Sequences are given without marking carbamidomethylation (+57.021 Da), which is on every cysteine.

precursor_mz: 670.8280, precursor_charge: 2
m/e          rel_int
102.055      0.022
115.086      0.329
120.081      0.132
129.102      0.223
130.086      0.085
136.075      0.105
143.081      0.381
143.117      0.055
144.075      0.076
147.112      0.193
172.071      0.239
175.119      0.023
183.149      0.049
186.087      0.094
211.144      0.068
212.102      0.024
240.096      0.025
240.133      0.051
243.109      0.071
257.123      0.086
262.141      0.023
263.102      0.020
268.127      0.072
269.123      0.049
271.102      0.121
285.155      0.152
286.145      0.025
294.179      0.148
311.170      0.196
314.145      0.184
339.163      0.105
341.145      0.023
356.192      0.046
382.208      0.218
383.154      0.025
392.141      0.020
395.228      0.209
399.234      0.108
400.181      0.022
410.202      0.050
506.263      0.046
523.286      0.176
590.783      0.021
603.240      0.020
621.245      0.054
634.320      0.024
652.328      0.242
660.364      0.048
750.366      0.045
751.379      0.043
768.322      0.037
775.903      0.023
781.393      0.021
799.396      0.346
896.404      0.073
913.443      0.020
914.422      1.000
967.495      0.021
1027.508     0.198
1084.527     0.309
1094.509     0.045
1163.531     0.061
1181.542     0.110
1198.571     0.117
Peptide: AANGLDFEQTFK 0.99
Modifications: none
Monoisotopic mass: 1339.6408 Da
Matched intensity: 76%
Bonds covered: 10 of 11
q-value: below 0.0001
Observed mass: 1339.641 Da
Stretches of unproven order: none
Ion assignments: {"147.112": "y1", "294.179": "y2", "395.228": "y3", "523.286": "y4", "652.328": "y5", "799.396": "y6", "914.422": "y7", "1027.508": "y8", "1084.527": "y9", "1198.571": "y10", "143.081": "b2", "257.123": "b3", "314.145": "b4", "129.102": "y1-H2O", "130.086": "y1-NH3", "506.263": "y4-NH3", "634.320": "y5-H2O", "781.393": "y6-H2O", "896.404": "y7-H2O", "1181.542": "y10-NH3", "590.783": "y10-H2O^2", "240.096": "b3-NH3", "410.202": "b5-NH3", "115.086": "a2", "144.075": "internal NG-CO", "172.071": "internal NG", "186.087": "internal AN", "243.109": "internal ANG", "263.102": "internal DF", "285.155": "internal NGL", "356.192": "internal ANGL", "392.141": "internal DFE", "400.181": "internal NGLD", "102.055": "immonium E", "120.081": "immonium F"}

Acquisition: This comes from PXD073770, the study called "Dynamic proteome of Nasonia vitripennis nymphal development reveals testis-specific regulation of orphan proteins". Material from Nasonia vitripennis was analysed. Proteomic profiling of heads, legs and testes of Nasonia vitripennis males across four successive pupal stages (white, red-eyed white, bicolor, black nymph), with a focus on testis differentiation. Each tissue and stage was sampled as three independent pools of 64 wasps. Enzyme: trypsin. The measurements were made on Q Exactive HF.